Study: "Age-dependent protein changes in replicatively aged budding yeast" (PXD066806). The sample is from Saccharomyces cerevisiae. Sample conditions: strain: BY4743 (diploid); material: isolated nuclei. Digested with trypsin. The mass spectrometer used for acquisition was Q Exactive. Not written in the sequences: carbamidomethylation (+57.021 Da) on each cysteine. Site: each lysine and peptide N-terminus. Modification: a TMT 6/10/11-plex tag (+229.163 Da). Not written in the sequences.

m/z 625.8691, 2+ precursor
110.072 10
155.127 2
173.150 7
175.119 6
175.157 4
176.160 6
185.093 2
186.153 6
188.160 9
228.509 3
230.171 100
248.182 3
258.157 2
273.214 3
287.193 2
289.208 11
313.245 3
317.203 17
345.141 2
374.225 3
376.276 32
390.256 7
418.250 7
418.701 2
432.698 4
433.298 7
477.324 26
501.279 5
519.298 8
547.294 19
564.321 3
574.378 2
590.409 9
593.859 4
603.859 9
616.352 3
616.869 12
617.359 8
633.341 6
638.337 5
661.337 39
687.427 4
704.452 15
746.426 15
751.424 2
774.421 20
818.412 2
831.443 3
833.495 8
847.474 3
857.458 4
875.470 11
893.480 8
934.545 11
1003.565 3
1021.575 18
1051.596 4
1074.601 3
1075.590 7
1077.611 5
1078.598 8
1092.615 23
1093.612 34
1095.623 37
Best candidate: SETGGLTK
Match probability: 70%
Runners-up: STEGGLTK (20%)
Two adjacent residues could be the other way round.
Precursor neutral mass: 1249.724 Da
Assignments (top candidate):
230.17 cleaved tag
289.21 a1
317.20 b1
345.14 int(ETGG)
376.28 y1
418.25 a2
477.32 y2
519.30 a3
547.29 b3
590.41 y3
616.87 precursor-H2O^2
617.36 precursor-NH3^2
633.34 a5
661.34 b5
687.43 y5-NH3
704.45 y5
746.43 a6
774.42 b6
847.47 a7
857.46 b7-H2O
875.47 b7
934.55 y7